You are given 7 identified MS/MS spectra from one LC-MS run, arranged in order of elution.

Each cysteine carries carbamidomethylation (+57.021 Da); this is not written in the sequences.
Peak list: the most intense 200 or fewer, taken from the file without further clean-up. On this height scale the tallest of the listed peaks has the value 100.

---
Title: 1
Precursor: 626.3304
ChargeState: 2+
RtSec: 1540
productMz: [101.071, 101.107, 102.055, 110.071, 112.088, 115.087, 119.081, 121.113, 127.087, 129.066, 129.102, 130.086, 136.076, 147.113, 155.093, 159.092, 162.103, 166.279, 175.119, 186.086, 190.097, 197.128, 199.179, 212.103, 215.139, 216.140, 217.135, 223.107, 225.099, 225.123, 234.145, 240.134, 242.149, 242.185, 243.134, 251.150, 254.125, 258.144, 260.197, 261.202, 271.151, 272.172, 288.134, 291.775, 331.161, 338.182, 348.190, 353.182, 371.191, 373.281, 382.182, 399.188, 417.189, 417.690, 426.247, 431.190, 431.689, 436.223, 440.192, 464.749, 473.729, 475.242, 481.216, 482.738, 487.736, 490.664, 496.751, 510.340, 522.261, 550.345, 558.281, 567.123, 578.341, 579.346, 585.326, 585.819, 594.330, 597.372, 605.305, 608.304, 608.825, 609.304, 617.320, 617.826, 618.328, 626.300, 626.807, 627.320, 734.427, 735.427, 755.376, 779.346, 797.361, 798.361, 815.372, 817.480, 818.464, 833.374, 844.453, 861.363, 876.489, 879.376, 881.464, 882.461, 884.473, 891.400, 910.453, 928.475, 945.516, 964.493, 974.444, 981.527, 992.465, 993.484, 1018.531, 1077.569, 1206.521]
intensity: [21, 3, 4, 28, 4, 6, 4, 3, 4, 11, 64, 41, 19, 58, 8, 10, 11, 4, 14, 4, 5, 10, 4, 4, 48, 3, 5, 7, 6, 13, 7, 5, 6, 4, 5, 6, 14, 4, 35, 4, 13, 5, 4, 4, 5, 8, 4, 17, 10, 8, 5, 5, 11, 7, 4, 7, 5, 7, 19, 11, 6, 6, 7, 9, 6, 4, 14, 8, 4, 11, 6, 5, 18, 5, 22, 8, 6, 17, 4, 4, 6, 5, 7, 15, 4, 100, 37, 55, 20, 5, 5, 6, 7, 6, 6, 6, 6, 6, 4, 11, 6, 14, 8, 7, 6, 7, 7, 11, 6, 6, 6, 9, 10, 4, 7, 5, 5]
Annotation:
y1 147.113
y2 260.197
y3 373.281
y4 510.340
y5 597.372
y6 734.427
y7 881.464
b2 243.134
b3 371.191
b7 879.376
b7++ 440.192
b8 992.465
y1-H2O 129.102
y1-NH3 130.086
y2-H2O 242.185
y8-NH3++ 496.751
b2-H2O 225.123
b3-H2O 353.182
b7-H2O 861.363
b7-H2O++ 431.190
b8-H2O 974.444
a1 102.055
a2 215.139
p-CH4SO++ 594.330
p-H2O++ 617.320
internal HS 225.099
internal LQ 242.149
internal HL 251.150
internal SHL 338.182
internal HSHL 475.242
imm. Q 101.071
imm. K 101.107
imm. H 110.071
y2 iso1 261.202
b7-H2O++ iso1 431.689
y6 iso1 735.427
y7 iso1 882.461
Call: ELQM(ox)HSHLLK (very high, 99%)
Cleavages seen: 8 of 9

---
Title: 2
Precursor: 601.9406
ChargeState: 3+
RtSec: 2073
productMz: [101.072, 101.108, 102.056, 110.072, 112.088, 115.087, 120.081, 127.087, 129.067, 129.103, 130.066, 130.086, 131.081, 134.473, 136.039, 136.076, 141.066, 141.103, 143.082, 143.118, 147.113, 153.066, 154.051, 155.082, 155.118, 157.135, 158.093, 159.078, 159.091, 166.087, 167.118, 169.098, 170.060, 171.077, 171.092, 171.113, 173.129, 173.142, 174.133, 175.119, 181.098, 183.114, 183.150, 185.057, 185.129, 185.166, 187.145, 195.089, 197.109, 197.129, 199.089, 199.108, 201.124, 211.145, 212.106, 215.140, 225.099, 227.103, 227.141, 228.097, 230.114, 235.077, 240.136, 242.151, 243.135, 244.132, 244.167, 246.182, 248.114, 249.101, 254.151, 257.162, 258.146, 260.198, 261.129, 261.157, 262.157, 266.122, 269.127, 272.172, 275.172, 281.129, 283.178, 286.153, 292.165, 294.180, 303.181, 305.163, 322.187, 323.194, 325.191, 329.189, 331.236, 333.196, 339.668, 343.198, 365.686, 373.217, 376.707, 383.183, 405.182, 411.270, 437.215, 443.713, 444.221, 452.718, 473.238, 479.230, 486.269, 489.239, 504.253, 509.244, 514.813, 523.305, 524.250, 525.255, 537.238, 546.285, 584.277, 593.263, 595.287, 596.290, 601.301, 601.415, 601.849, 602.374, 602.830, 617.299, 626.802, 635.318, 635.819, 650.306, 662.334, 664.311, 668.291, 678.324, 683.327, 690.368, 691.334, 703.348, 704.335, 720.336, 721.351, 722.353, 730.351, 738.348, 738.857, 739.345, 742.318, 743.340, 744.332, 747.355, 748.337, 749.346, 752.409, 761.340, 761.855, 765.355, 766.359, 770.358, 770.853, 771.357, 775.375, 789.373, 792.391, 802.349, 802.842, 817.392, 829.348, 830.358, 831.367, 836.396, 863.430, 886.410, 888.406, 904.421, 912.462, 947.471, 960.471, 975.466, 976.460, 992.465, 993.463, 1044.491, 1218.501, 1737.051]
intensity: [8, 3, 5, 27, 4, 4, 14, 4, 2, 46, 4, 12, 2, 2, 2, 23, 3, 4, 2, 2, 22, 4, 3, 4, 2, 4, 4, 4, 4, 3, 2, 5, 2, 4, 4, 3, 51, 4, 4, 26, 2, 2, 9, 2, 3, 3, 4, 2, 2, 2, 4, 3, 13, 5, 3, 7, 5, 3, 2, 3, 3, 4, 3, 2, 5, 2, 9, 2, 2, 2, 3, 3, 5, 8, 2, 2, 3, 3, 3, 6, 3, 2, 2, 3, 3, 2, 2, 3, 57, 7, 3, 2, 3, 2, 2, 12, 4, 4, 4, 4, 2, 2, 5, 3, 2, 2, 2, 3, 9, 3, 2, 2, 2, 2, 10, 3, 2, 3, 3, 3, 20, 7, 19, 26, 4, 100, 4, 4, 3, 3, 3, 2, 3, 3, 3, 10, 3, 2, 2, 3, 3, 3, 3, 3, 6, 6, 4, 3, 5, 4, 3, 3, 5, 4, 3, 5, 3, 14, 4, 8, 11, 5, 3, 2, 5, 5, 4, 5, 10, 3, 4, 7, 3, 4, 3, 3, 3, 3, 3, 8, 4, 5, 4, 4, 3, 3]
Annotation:
y1 175.119
y2 322.187
y3 437.215
y4 524.250
y5 595.287
y6 742.318
y7 829.348
y14++ 802.349
b2 201.124
b4 486.269
b5++ 292.165
b6 730.351
b6++ 365.686
b7 817.392
b8 904.421
b8++ 452.718
b9 975.466
y1-NH3 158.093
y2-NH3 305.163
y6-CH4SO 678.324
y7-CH4SO 765.355
y8-CH4SO 836.396
b2-H2O 183.114
b8-H2O 886.410
b8-H2O++ 443.713
b9-H2O++ 479.230
b10-H2O 1044.491
a2 173.129
a9 947.471
imm. E 102.056
imm. R-NH3 112.088
imm. F 120.081
a2 iso1 174.133
y2 iso1 323.194
y4 iso1 525.255
y5 iso1 596.290
y7-CH4SO iso1 766.359
y7 iso1 830.358
Call: SLERPM(ox)SSASM(ox)ASDFR (very high, 99%)
Cleavages seen: 13 of 15

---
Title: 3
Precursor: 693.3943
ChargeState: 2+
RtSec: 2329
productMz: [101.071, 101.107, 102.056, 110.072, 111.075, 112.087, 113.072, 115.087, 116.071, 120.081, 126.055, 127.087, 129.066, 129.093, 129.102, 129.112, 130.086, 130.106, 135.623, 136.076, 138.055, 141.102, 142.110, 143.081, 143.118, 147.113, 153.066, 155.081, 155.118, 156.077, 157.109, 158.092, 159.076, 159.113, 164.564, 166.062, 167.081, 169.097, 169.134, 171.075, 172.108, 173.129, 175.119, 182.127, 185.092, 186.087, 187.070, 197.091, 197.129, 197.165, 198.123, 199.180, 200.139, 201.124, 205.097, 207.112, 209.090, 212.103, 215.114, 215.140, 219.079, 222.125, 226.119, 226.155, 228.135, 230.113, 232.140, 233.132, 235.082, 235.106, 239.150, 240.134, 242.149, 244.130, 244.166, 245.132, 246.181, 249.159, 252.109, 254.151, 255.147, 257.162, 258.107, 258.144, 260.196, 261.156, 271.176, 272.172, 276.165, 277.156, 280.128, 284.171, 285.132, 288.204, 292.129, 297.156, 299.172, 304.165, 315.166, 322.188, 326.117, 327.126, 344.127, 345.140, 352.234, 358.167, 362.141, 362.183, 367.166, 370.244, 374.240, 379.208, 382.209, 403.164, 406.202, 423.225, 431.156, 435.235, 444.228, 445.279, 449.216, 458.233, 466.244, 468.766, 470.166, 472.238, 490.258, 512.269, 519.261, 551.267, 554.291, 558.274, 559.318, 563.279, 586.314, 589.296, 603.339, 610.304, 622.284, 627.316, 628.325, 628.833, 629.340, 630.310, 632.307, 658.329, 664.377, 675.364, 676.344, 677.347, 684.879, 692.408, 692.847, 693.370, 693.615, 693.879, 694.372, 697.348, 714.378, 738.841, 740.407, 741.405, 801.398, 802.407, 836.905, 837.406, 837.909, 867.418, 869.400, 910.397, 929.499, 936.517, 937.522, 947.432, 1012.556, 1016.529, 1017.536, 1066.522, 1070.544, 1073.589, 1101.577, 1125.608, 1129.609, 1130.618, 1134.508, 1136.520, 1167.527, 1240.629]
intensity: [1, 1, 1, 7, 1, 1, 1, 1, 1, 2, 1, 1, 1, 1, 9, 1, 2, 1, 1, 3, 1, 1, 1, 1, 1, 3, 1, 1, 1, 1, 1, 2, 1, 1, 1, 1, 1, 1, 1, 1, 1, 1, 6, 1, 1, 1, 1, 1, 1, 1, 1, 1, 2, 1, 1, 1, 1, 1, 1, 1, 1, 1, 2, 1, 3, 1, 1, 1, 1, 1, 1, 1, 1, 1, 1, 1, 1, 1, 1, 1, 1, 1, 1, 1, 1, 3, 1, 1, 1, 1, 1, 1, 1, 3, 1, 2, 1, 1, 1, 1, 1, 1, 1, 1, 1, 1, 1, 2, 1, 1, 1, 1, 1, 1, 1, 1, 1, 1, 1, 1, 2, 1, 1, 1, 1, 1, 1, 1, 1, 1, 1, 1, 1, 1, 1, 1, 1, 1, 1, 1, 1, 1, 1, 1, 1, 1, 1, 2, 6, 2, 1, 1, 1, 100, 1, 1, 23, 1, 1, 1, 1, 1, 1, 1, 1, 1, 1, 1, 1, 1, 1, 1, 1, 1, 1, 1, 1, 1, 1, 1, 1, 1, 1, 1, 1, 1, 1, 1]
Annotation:
y1 147.113
y2 261.156
y3 374.240
y4 445.279
y5 559.318
y8 929.499
y9 1016.529
y10 1129.609
y11++ 629.340
b2 257.162
b3 370.244
b5 586.314
b6 714.378
b9 1012.556
b10 1125.608
y1-H2O 129.102
y1-NH3 130.086
y2-NH3 244.130
b2-H2O 239.150
b2-NH3 240.134
b3-H2O 352.234
b6-NH3 697.348
a1 101.107
p-NH3++ 684.879
imm. Q 101.071
imm. E 102.056
y1-H2O iso1 130.106
y2-NH3 iso1 245.132
y9 iso1 1017.536
y10 iso1 1130.618
Call: KQISEQLNALNK (very high, 99%)
Cleavages seen: 11 of 11

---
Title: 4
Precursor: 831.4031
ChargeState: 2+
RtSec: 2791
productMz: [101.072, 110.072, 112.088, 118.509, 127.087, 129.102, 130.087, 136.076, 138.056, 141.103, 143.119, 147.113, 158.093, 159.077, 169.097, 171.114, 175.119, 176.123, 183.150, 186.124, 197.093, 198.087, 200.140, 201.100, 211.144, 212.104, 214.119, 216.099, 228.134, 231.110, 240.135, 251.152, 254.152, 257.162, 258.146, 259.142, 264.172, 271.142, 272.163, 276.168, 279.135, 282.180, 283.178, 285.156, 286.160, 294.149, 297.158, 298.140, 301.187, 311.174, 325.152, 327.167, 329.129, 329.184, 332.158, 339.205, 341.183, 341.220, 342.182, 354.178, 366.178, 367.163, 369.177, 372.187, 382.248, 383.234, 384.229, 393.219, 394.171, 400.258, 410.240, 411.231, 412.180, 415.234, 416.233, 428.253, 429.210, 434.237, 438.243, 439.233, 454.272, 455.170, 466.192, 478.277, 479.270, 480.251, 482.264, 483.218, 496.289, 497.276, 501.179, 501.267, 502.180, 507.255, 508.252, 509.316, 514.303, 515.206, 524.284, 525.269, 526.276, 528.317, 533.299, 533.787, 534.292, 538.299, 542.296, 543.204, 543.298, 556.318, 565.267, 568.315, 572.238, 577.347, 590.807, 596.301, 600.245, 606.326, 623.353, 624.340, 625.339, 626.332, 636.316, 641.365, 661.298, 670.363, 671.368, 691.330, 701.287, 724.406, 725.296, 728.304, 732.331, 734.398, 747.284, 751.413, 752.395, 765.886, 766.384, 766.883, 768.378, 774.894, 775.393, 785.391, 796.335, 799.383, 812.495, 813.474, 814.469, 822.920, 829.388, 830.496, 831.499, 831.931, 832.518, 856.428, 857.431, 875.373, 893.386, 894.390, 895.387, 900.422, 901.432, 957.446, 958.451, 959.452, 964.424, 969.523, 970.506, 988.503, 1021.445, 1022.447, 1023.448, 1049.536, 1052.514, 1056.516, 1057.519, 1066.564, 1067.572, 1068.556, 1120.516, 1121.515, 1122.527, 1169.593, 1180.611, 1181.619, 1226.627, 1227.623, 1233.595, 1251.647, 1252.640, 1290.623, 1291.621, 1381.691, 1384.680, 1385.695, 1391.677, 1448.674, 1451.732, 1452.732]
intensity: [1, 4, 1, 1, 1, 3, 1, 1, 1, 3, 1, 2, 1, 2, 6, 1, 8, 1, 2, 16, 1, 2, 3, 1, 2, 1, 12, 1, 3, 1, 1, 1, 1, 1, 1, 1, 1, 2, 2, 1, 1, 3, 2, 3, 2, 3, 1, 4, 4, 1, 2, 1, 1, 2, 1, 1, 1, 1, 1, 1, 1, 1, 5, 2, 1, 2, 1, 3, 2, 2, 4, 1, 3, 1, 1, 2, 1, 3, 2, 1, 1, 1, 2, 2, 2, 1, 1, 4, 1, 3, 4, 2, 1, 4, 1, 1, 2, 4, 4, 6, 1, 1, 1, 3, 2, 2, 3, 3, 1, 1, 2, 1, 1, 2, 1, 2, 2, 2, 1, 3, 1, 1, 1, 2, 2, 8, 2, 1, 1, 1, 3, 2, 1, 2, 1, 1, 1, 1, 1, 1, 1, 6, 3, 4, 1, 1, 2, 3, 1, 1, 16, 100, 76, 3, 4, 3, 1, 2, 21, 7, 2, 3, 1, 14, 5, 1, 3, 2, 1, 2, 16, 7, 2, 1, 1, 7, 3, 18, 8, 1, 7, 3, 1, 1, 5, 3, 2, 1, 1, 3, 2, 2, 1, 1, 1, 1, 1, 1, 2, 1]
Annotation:
y1 147.113
y2 294.149
y3 393.219
y5 565.267
y6 725.296
y7 796.335
y8 893.386
y9 964.424
y10 1021.445
y11 1120.516
y12 1233.595
y13 1290.623
y14 1391.677
y15 1448.674
b2 214.119
b3 271.142
b4 372.187
b5 429.210
b6 542.296
b7 641.365
y1-H2O 129.102
y1-NH3 130.087
y5-CH4SO 501.267
y6-CH4SO 661.298
y7-CH4SO 732.331
y8-CH4SO 829.388
y8-H2O 875.373
y9-CH4SO 900.422
y10-CH4SO 957.446
y11-CH4SO 1056.516
y12-CH4SO 1169.593
y13-CH4SO 1226.627
b2-NH3 197.093
b4-H2O 354.178
b5-NH3 412.180
b6-H2O 524.284
b6-NH3 525.269
b7-H2O 623.353
b7-NH3 624.340
b9-H2O 751.413
b9-NH3 752.395
a2 186.124
a6 514.303
internal GTG-H2O 198.087
internal GTG 216.099
internal VGA 228.134
internal APA 240.135
internal TGL-H2O 254.152
internal VGT 258.146
internal TGL 272.163
internal GAPA 297.158
internal PAC 329.129
internal GTGL 329.184
internal LVGA 341.220
internal PACGD 501.179
internal PACGDV 600.245
internal PACGD iso1 502.180
b6-NH3 iso1 526.276
b6 iso1 543.298
b7-NH3 iso1 625.339
y8 iso1 894.390
y8 iso2 895.387
y9-CH4SO iso1 901.432
y10-CH4SO iso1 958.451
y10-CH4SO iso2 959.452
y10 iso1 1022.447
y10 iso2 1023.448
y11-CH4SO iso1 1057.519
y11 iso1 1121.515
y11 iso2 1122.527
y13-CH4SO iso1 1227.623
y13 iso1 1291.621
Call: NVGTGLVGAPACGDVM(ox)K (very high, 99%)
Cleavages seen: 14 of 16
Probable second peptide in the scan: IPAEANPLADHVSATR (2+), giving y1 175.119, b2 211.144, y2 276.168, b3 282.180, y4 434.237, b5 482.264, b6 596.301, y6 670.363, y7 785.391, y8 856.428, y10 1066.564, y11 1180.611, y12 1251.647, y14 1451.732

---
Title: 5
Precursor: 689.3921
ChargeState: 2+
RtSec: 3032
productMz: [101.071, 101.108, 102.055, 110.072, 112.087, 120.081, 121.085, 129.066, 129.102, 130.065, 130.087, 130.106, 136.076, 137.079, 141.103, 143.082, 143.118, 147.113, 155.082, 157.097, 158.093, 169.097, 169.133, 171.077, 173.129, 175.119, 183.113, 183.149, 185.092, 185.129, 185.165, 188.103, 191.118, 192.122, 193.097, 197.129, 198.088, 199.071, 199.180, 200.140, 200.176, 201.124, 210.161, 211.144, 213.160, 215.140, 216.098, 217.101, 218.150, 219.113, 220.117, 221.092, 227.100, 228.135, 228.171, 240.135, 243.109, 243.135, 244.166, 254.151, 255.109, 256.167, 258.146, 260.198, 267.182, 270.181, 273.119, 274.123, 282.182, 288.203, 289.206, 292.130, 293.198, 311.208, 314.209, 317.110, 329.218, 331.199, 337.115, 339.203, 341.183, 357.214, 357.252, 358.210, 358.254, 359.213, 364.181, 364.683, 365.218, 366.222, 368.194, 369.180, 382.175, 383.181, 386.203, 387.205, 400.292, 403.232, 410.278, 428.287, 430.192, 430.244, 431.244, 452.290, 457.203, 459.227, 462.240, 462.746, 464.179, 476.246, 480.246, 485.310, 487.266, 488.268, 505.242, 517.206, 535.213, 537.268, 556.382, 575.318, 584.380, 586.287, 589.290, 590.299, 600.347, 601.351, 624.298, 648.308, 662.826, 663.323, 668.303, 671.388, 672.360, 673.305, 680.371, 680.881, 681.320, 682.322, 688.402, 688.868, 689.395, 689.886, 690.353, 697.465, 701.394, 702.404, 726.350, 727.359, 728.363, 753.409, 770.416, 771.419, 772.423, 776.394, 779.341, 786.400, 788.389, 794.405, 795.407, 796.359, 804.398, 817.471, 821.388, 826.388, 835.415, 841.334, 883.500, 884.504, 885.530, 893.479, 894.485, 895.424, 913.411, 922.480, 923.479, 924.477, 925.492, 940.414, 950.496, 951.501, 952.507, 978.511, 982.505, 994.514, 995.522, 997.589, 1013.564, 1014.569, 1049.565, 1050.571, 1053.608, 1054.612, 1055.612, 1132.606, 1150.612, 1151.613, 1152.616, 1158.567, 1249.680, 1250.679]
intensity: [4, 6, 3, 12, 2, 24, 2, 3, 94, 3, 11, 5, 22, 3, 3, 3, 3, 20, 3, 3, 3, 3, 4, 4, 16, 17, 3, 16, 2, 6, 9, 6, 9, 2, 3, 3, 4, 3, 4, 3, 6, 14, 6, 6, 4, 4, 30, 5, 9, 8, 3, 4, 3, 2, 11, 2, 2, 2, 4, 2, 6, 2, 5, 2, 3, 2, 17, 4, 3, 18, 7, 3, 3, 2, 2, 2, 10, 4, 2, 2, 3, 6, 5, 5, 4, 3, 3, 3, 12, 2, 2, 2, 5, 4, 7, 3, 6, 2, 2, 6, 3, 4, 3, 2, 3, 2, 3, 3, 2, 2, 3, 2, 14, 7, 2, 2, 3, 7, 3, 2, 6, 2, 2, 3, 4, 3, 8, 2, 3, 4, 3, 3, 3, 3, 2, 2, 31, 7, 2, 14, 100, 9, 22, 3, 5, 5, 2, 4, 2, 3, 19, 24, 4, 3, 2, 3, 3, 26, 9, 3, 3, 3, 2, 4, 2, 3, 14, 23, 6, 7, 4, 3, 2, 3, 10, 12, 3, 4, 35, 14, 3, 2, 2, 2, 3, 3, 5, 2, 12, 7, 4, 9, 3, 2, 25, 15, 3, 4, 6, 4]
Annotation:
y1 147.113
y2 218.150
y3 365.218
y4 480.246
y5 537.268
y6 624.298
y7 681.320
y8 794.405
y9 893.479
y10 950.496
y11 1049.565
y12 1150.612
y13 1249.680
b2 228.171
b3 329.218
b4 428.287
b5 485.310
b6 584.380
b7 697.465
b11 1013.564
y1-H2O 129.102
y1-NH3 130.087
y2-H2O 200.140
y2-NH3 201.124
y4-H2O 462.240
y8-H2O 776.394
y12-H2O 1132.606
b2-H2O 210.161
b2-NH3 211.144
b3-H2O 311.208
b4-H2O 410.278
a1 101.108
a2 200.176
a4 400.292
a6 556.382
p-NH3++ 680.881
p++ 689.395
internal TVG-H2O 240.135
internal VGV 256.167
internal TVG 258.146
internal GVI 270.181
internal GSGD 317.110
internal VTVG 357.214
imm. F 120.081
imm. F iso1 121.085
y1-H2O iso1 130.106
y3 iso1 366.222
y7 iso1 682.322
y8 iso1 795.407
y9 iso1 894.485
y10 iso1 951.501
y10 iso2 952.507
b11 iso1 1014.569
y11 iso1 1050.571
y12 iso1 1151.613
y12 iso2 1152.616
y13 iso1 1250.679
Call: KVTVGVIGSGDFAK (very high, 99%)
Cleavages seen: 13 of 13

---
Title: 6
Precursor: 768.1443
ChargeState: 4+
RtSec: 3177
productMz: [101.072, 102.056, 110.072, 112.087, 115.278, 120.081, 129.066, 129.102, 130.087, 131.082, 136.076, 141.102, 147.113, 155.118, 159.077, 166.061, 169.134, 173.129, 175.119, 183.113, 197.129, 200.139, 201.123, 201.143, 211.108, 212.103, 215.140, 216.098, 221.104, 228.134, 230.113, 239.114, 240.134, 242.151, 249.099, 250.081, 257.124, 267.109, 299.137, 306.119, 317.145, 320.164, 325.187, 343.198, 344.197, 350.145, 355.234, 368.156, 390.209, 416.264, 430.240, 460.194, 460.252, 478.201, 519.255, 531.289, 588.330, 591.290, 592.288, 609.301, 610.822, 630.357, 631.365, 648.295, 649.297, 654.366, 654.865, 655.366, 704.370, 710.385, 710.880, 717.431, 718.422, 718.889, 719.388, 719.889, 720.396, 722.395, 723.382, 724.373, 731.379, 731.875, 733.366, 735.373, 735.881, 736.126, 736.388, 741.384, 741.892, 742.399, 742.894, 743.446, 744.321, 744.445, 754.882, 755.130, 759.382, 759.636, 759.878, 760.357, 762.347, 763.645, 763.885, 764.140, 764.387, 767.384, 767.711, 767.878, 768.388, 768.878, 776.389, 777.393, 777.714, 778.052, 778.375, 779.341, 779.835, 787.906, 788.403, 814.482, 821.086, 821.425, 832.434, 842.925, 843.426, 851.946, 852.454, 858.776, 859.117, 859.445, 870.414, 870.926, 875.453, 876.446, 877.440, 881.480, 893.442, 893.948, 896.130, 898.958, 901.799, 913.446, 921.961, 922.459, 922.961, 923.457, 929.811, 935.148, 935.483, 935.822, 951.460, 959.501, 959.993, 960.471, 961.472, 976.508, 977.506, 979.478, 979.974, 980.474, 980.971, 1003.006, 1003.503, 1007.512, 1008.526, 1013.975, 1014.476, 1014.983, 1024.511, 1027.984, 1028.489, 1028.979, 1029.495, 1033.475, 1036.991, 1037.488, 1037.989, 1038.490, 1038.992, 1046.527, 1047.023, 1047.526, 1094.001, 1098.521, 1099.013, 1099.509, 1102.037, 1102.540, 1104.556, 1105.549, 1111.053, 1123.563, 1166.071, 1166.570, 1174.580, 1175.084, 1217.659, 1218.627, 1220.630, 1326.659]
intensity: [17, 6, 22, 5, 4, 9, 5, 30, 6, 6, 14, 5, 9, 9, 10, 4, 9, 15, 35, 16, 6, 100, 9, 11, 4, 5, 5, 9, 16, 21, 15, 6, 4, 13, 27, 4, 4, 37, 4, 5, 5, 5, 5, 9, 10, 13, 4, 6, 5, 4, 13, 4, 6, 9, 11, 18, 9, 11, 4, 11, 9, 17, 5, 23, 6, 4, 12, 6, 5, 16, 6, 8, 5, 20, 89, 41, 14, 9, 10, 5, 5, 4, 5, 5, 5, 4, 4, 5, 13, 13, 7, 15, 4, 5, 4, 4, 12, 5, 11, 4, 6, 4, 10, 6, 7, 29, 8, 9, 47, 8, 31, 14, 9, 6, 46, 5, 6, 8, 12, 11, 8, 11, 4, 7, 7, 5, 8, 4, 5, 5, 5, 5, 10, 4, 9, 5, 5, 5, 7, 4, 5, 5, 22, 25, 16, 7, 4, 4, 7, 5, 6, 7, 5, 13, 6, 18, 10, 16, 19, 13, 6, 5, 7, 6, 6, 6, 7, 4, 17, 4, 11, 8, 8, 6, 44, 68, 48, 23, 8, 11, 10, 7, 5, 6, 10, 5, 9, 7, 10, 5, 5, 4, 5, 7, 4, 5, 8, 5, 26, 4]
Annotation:
y1 175.119
y3 390.209
y4 519.255
y5 648.295
y6 776.389
y7 875.453
y8 976.508
y9 1104.556
y10 1217.659
y13++ 787.906
y14++ 851.946
y16++ 959.501
y17++ 1003.006
y18++ 1046.527
y20++ 1174.580
y21+++ 821.086
y22+++ 858.776
y24+++ 935.148
y25++++ 735.881
b2 267.109
b3 368.156
b5 609.301
b6 722.395
b15++ 870.414
y19-NH3++ 1102.037
y20-NH3++ 1166.071
b2-H2O 249.099
b3-H2O 350.145
b4-H2O 478.201
b5-H2O 591.290
b6-H2O 704.370
b7-H2O 832.434
a1 102.056
a2 239.114
p-H2O++++ 763.645
p-NH3++++ 763.885
internal TQL-H2O 325.187
internal TQL 343.198
internal QLL 355.234
imm. Q 101.072
imm. H 110.072
imm. R-NH3 112.087
b5-H2O iso1 592.288
y5 iso1 649.297
y25++++ iso1 736.126
p-NH3++++ iso1 764.140
p-NH3++++ iso2 764.387
y6 iso1 777.393
y13++ iso1 788.403
y21+++ iso1 821.425
y14++ iso1 852.454
y22+++ iso1 859.117
y22+++ iso2 859.445
y24+++ iso1 935.483
y24+++ iso2 935.822
y8 iso1 977.506
y17++ iso1 1003.503
y18++ iso1 1047.023
y18++ iso2 1047.526
y19-NH3++ iso1 1102.540
y20-NH3++ iso1 1166.570
y20++ iso1 1175.084
Call: EHTQLLQQSSSQKDEILQTVKEEQSR (very high, 99%)
Cleavages seen: 21 of 25
Probable second peptide in the scan: SAGTPVFVPEQGGYK (2+), giving y1 147.113, b2 159.077, b3 216.098, b4 317.145, y7 778.375, y8 877.440, y9 1024.511, y11 1220.630

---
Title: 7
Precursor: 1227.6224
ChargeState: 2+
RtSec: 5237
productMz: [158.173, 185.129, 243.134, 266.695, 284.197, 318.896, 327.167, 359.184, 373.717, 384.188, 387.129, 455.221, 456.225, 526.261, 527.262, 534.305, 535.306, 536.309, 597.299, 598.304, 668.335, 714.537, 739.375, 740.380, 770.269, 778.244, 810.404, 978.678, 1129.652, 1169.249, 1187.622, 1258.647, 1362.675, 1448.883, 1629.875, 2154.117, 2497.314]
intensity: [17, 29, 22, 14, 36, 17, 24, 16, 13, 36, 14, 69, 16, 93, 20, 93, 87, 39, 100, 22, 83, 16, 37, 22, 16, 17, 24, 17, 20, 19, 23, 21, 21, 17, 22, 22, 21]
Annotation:
y11 1187.622
y12 1258.647
b4 327.167
b5 384.188
b6 455.221
b7 526.261
b8 597.299
b9 668.335
b10 739.375
b11 810.404
internal AL 185.129
internal LE 243.134
b6 iso1 456.225
b7 iso1 527.262
b8 iso1 598.304
b10 iso1 740.380
Call: (ac)-AAAAGAAAAAAAEGEAPAEM(ox)GALLLEK (high, 90%)
Cleavages seen: 10 of 26

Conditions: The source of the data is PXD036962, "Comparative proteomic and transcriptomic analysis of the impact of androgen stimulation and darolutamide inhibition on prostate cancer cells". The sample was obtained from Homo sapiens. Experimental condition: strain: VCaP; material: prostate cancer cell line. Proteins were digested with trypsin. These are HCD spectra acquired on Q Exactive Plus.